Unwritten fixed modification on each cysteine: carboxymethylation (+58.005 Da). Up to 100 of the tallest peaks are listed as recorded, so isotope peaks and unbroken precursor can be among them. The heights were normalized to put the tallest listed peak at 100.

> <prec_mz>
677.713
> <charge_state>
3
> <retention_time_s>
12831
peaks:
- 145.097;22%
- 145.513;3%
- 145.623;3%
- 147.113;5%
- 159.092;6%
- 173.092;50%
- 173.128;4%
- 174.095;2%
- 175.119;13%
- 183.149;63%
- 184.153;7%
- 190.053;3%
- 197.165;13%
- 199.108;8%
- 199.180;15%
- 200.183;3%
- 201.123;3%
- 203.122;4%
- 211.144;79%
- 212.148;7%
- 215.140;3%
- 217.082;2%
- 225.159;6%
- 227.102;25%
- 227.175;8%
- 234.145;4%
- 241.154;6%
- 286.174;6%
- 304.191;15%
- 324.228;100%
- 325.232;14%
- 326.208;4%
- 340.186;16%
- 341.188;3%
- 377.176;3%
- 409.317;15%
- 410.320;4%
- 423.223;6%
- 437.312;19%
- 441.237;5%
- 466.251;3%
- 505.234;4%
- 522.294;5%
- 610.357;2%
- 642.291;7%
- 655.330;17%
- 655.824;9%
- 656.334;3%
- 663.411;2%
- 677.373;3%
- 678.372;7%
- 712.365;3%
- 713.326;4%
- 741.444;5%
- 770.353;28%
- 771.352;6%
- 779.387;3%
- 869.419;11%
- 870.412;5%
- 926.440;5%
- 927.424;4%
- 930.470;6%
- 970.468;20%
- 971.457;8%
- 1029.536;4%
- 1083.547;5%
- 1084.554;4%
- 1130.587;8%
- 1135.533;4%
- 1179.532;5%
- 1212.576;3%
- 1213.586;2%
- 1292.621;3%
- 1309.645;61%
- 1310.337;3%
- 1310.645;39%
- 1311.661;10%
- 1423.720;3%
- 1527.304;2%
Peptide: TAIPILIPEITVGAHQSDR
Confidence: almost certain
PTMs: none
Calculated mass: 2030.1160 Da
Bond coverage: 13 of 18
From protein: NADH dehydrogenase [ubiquinone] 1 alpha subcomplex subunit 10, mitochondrial (NDUFA10, A0A8I4A474)
Residues: 308-326
Species: Callithrix jacchus
Observed mass: 2030.117 Da
Specificity: one end was not made by the enzyme
Order not fixed by the main ion series: T1-A2, P4-I7, S17-D18
Peaks accounted for: 145.097 a2, 173.092 b2, 174.095 b2 M+1, 175.119 y1, 286.174 b3, 324.228 IPI internal, 325.232 IPI internal M+1, 340.186 IPE internal, 341.188 IPE internal M+1, 377.176 y3, 437.312 IPIL internal, 505.234 y4, 642.291 y5, 655.330 y12^2, 713.326 y6, 770.353 y7, 771.352 y7 M+1, 869.419 y8, 970.468 y9, 1083.547 y10, 1084.554 y10 M+1, 1212.576 y11, 1213.586 y11 M+1, 1292.621 y12-17, 1309.645 y12, 1310.645 y12 M+1

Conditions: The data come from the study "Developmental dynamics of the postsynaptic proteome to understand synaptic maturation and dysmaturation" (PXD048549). The study covers Callithrix jacchus and Mus musculus. Conditions of this sample: health: normal; time: adult; extract: postsynaptic density fraction. The digestion used trypsin. Mass spectrometer: Q Exactive HF-X. Fragmentation method: HCD.